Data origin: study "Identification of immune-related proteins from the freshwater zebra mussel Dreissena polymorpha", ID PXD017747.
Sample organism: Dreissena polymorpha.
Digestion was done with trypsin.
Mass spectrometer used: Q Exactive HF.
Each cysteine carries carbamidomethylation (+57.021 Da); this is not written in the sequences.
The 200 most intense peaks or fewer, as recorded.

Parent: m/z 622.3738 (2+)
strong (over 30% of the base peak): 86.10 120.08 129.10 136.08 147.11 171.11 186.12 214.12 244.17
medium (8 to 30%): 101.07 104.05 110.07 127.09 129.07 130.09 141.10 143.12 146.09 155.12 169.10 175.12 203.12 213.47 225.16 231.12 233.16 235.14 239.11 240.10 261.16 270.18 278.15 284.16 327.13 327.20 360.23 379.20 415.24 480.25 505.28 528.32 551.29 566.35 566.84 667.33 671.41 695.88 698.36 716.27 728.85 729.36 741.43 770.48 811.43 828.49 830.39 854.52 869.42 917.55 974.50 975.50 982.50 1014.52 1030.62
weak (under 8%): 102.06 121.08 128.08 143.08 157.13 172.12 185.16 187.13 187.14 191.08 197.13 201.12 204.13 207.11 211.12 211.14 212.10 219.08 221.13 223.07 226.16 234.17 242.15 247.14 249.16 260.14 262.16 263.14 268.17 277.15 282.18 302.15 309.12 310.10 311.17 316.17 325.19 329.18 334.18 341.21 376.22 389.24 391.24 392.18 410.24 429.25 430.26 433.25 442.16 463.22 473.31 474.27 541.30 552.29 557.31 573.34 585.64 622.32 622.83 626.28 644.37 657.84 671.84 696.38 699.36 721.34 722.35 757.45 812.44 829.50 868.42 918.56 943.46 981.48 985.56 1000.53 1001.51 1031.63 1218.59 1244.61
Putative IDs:
  NVIFVLQSVPK - confident, 99%
Mods: none
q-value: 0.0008
Source protein: FRAS1-related extracellular matrix protein N-terminal domain-containing protein (DPMN_103796, A0A9D4H6L4)
Precursor neutral mass: 1242.733 Da
Order not fixed by the main ion series: N1-V2, L6-Q7, S8-V9
Fragment matches: 86.10: imm L/I, 101.07: imm Q, 120.08: imm F, 121.08: imm F+i, 129.10: y1-18, 130.09: y1-17, 147.11: y1, 186.12: a2, 187.13: a2+i, 214.12: b2, 226.16: y2-18, 244.17: y2, 284.16: internal-SVP, 311.17: internal-LQS-18, 327.20: b3, 329.18: internal-LQS, 341.21: internal-VLQ, 360.23: internal-VIF, 430.26: y4, 473.31: internal-IFVL, 474.27: b4, 541.30: y5-17, 573.34: b5, 671.41: y6, 770.48: y7, 917.55: y8, 918.56: y8+i, 1030.62: y9, 1031.63: y9+i
Likely co-fragmented peptide: VMALYDYLEK (2+, m/z 622.82): 231.12: b2, 302.15: b3, 389.24: y3, 415.24: b4, 667.33: y5, 830.39: y6, 1014.52: y8